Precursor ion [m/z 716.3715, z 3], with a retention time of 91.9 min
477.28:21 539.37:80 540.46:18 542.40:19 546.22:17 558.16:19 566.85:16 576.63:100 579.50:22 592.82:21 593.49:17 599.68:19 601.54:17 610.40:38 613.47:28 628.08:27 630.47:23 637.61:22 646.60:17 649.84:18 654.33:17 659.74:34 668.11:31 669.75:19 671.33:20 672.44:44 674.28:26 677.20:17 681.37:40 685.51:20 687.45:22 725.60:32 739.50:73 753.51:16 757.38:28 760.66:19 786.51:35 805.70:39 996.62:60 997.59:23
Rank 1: AIDYLYSGIPESVEAPPVAR - 0.90
Elemental formula: C98H151N23O31
Calculated monoisotopic mass: 2146.0946 Da
Precursor error: -0.9 ppm
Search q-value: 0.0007
Measured neutral mass: 2146.093 Da
Order taken from the database: A1-L5, Y6-I9, P10-E14, P16-R20
Peak identities:
477.28 21 ?
539.37 80 y5
540.46 18 y5 M+1
542.40 19 ?
546.22 17 ?
558.16 19 ?
566.85 16 ?
576.63 100 y11 2+
579.50 22 ?
592.82 21 ?
593.49 17 ?
599.68 19 ?
601.54 17 ?
610.40 38 y6
613.47 28 ?
628.08 27 ?
630.47 23 ?
637.61 22 ?
646.60 17 b12-H2O 2+
649.84 18 ?
654.33 17 ?
659.74 34 ?
668.11 31 ?
669.75 19 ?
671.33 20 ?
672.44 44 ?
674.28 26 ?
677.20 17 ?
681.37 40 ?
685.51 20 ?
687.45 22 ?
725.60 32 ?
739.50 73 y7 or b6
753.51 16 ?
757.38 28 ?
760.66 19 b14-H2O 2+
786.51 35 y15 2+
805.70 39 ?
996.62 60 b9
997.59 23 b9 M+1

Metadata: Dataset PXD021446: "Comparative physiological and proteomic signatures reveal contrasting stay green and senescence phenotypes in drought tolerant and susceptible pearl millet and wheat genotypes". Organisms in this study: Triticum aestivum and [Pennisetum] glaucum subsp. monodii. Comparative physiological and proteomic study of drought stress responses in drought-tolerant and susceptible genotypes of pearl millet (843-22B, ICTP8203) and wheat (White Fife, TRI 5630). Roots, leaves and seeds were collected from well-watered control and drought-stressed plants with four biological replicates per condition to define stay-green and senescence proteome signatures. Experimental condition: extract: total protein, SDS-PAGE pre-fractionated, in-gel tryptic digest. Proteins were cut into peptides with trypsin. Tandem mass spectra were obtained on LTQ Orbitrap Elite by means of CID fragmentation. MS2 resolution: low (0.5 m/z tolerance).